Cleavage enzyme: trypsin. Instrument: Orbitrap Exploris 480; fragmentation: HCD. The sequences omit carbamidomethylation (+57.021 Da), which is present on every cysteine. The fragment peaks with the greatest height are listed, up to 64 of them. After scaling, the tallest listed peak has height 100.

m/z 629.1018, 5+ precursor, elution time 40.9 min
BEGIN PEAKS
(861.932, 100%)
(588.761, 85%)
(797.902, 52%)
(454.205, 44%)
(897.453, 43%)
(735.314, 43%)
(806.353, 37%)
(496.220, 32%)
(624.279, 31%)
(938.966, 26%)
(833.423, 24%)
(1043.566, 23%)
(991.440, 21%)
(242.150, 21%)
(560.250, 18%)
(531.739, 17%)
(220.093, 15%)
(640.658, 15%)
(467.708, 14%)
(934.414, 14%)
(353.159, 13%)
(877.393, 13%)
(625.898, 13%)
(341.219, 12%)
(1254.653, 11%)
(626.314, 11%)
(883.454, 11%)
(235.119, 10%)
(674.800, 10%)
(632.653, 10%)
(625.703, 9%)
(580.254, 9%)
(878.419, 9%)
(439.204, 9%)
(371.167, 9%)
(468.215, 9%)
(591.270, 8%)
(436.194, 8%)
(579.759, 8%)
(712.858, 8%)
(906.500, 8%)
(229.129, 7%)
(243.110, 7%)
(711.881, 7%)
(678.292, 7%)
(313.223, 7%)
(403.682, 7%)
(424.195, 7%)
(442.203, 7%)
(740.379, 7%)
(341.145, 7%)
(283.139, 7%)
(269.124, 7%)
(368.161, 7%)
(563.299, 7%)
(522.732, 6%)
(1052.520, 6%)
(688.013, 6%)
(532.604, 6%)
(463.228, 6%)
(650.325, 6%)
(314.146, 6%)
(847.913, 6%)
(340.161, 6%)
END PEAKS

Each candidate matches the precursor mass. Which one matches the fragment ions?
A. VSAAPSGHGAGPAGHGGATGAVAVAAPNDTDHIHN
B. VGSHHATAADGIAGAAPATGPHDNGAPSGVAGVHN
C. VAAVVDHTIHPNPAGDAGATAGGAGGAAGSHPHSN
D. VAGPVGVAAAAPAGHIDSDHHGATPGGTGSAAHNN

C; VAAVVDHTIHPNPAGDAGATAGGAGGAAGSHPHSN. Matched b and y ions per candidate: 1 for A, 2 for B, 30 for C and 2 for D.

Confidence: 99%
Peak annotations: 220.093 y2, 235.119 int(HP), 242.150 b3, 243.110 int(GGAG), 283.139 int(NPA), 313.223 a4, 340.161 int(NPAG), 341.145 int(PAGD), 341.219 b4, 353.159 int(AGSH), 368.161 y7^2, 403.682 y8^2, 436.194 y4-H2O, 439.204 y9^2, 454.205 y4, 467.708 y10^2, 496.220 y11^2, 522.732 y12-H2O^2, 531.739 y12^2, 560.250 y13^2, 579.759 y14-H2O^2, 580.254 y14-NH3^2, 588.761 y14^2, 591.270 y5, 624.279 y15^2, 625.703 p-NH3^5, 625.898 p-NH3^5 M+1, 674.800 y16^2, 678.292 y6, 711.881 b14^2, 735.314 y7, 740.379 b15^2, 797.902 b16^2, 806.353 y8, 833.423 b17^2, 861.932 b18^2, 877.393 y9, 897.453 b19^2, 906.500 b9, 934.414 y10, 938.966 b20-H2O^2, 991.440 y11, 1043.566 b10, 1254.653 b12